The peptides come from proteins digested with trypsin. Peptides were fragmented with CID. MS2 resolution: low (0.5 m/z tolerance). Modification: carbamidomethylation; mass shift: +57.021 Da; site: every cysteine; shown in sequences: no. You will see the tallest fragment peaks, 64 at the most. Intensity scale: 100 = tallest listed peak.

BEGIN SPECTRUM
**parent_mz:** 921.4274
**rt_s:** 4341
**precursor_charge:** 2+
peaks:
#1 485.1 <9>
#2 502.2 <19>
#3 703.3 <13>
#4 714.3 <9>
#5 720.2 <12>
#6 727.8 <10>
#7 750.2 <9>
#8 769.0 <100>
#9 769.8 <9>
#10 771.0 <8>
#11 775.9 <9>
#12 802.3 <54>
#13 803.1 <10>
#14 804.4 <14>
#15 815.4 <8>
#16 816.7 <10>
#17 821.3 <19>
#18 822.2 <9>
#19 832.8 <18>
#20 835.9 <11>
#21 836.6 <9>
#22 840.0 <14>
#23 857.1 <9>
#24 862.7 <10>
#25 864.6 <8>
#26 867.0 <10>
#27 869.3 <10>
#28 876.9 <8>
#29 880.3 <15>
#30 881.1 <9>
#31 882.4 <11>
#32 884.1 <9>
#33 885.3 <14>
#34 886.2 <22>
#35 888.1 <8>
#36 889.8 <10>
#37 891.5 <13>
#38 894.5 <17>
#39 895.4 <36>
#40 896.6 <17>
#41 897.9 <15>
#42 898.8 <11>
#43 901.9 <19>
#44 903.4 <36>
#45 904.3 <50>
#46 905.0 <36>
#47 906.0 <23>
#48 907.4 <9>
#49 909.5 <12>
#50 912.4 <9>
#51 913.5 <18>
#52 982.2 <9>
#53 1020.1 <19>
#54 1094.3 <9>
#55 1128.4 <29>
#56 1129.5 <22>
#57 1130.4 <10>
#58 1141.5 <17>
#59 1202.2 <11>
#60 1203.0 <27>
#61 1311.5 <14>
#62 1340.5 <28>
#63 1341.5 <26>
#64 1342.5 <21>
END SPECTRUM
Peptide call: DSNANPDPPIWSEIMR
ID confidence: 90%
Modifications: none
Formula: C79H120N22O27S
Monoisotopic mass: 1840.8414 Da
Mass error: -0.6 ppm
Share of listed intensity explained: 17%
Bonds covered: 4 of 15
Observed mass: 1840.840 Da
Assignments: {"1128.4": "y(9)", "1340.5": "y(11)", "1341.5": "y(11) isotope", "1129.5": "y(9) isotope", "502.2": "b(5)", "821.3": "y(6)", "727.8": "y(12)^2", "714.3": "b(7)", "912.4": "prec-H2O^2", "822.2": "y(6) isotope", "485.1": "b(5)-NH3"}